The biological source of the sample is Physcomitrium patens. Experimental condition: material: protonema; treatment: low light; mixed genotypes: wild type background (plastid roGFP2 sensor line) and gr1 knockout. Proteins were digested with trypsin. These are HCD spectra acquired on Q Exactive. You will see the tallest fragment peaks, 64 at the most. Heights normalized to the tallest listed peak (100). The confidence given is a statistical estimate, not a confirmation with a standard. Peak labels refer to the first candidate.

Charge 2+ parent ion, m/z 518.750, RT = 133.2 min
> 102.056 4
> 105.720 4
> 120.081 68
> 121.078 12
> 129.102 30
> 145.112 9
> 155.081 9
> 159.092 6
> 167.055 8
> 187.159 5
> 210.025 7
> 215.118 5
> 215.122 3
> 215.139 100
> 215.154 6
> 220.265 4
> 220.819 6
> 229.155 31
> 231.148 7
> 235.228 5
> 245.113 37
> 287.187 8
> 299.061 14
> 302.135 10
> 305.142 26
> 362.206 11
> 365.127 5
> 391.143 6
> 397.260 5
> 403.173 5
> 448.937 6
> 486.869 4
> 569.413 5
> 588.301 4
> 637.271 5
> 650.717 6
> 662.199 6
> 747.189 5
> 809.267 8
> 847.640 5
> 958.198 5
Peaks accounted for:
  102.056 imm(E)
  120.081 imm(F)
  159.092 imm(W)
  245.113 y2
  302.135 y3
  365.127 internal C(+57.02)FG
  588.301 b4
Proposed peptide: KIWC(+57.02)FGPE
Posterior probability: 0.60
Next best: none found